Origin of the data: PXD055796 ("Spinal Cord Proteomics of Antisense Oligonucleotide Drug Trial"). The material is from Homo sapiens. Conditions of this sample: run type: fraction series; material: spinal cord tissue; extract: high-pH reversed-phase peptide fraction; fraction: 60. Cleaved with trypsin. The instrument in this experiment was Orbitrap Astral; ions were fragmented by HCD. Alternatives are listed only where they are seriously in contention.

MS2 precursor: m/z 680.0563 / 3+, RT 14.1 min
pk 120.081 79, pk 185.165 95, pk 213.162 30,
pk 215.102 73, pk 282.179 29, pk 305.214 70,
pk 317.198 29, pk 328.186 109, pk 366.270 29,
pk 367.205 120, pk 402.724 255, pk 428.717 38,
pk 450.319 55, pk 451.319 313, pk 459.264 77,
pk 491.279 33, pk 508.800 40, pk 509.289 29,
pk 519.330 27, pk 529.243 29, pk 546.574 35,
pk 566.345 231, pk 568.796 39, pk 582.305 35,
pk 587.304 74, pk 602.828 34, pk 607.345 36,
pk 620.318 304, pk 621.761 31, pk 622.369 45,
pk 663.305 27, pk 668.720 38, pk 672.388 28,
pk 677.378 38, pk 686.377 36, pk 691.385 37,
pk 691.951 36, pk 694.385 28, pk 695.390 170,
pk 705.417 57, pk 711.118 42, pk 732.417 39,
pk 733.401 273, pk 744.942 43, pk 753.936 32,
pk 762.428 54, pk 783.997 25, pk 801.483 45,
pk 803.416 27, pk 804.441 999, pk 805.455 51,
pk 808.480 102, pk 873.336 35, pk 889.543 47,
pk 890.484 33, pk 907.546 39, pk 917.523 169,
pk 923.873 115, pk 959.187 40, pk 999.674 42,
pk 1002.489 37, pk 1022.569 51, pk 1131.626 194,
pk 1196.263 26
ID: [TMTpro]-ADELALVDVLEDK[TMTpro]
Estimated confidence: 50%
Not ruled out: [TMTpro]-ADELALVDVIEDK[TMTpro] (50%)
Observed mass: 2037.147 Da
Annotated peaks for the leading candidate:
- b5, 804.441
- y1, 451.319
- b3, 620.318
- b4, 733.401
- y2, 566.345
- b8, 1131.626
- y3, 695.390
- b6, 917.523
- int(LVD), 328.186
- y4, 808.480
- int(VD), 215.102
- intact tag, 305.214
- y6, 1022.569
- y5-18, 889.543
- y5, 907.546
- y3-18, 677.378
- b2, 491.279